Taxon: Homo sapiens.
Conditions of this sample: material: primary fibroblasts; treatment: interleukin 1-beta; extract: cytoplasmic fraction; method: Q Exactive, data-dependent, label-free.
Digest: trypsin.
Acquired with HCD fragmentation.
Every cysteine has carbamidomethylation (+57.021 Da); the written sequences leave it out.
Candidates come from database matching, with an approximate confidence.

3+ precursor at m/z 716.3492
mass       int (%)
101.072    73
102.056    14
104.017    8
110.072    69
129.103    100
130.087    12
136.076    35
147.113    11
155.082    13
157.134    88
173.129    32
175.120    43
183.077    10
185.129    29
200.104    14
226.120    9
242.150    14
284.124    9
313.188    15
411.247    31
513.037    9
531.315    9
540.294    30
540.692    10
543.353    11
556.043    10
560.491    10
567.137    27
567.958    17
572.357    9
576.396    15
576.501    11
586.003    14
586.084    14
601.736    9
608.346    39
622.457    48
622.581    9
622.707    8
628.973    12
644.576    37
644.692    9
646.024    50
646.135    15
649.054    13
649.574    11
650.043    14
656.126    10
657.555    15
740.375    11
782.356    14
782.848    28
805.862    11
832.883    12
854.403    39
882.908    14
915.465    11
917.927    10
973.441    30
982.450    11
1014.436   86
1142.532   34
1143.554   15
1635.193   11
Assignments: y1 +R = 175.120, y3 +HV = 411.247, y4 +E = 540.294, y6 +AE = 740.375, y7 +N = 854.403, y8 +C = 1014.436, y9 +K = 1142.532, y13^2 = 782.356, y16^2 +ATV = 917.927, b2 +AL = 185.129, b3 +Q = 313.188, y17-NH3^2 = 973.441, a2 = 157.134, immonium Q = 101.072, immonium E = 102.056, immonium H = 110.072, immonium Y = 136.076
Proposed peptide: ALQATVGNSYKCNAEEHVR, probability 99%
Modified residues: only the fixed ones
Theoretical neutral mass: 2146.0226 Da
Intensity explained: 44%
Bond coverage: 10 of 18
Source protein: Lysosome-associated membrane glycoprotein 1 (LAMP1, P11279)
Protein positions: 327-345
Stretches of unproven order: A1-L2, A4-V6, G7-Y10, A14-E15, H17-V18